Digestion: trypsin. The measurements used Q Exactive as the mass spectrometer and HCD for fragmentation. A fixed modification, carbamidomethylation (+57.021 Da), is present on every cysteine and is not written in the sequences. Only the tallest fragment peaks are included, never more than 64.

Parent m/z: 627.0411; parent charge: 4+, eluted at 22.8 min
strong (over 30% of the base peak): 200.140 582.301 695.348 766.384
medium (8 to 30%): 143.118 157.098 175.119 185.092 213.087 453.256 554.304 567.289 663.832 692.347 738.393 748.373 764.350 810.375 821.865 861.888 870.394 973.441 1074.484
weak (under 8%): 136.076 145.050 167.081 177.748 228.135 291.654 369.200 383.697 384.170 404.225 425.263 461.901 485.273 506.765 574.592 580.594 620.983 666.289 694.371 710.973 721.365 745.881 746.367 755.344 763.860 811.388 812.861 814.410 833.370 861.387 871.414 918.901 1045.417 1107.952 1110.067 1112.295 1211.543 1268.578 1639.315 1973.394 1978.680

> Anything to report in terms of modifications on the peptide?
Yes - deamidation on N18.

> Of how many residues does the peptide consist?
Its length is 23 residues.

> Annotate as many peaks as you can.
imm Y = 136.076 | internal PS-CO = 157.098 | internal PS-H2O = 167.081 | y1 = 175.119 | internal PS = 185.092 | internal PD = 213.087 | b6 2+ = 291.654 | b8 2+ = 383.697 | y3 = 404.225 | a5 = 425.263 | b5 = 453.256 | a6 = 554.304 | y4 = 567.289 | y15 3+ = 580.594 | b6 = 582.301 | y5 = 695.348 | a8 = 738.393 | b8-H2O = 748.373 | y13-H2O 2+ = 755.344 | y13 2+ = 764.350 | b8 = 766.384 | y6 = 810.375 | y14-H2O 2+ = 812.861 | y14 2+ = 821.865 | y15-H2O 2+ = 861.387 | y15-H2O 2+ M+1 = 861.888 | y15 2+ = 870.394 | y7 = 973.441 | y8 = 1074.484 | y9 = 1211.543 | y10 = 1268.578

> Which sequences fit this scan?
{"RPGAAEPSPDGTTGHTYN(deam)QYTQR": 0.99}

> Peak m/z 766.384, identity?
The peak at m/z 766.384 is the ion b8, which here means the first 8 residues (RPGAAEPS), charge 1+.

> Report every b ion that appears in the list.
b5, b6 and b8.

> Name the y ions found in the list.
y1, y3, y4, y5, y6, y7, y8, y9, y10, y13, y14 and y15.

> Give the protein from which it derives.
Fibronectin (Fn1, P11276), residues 2425 to 2447.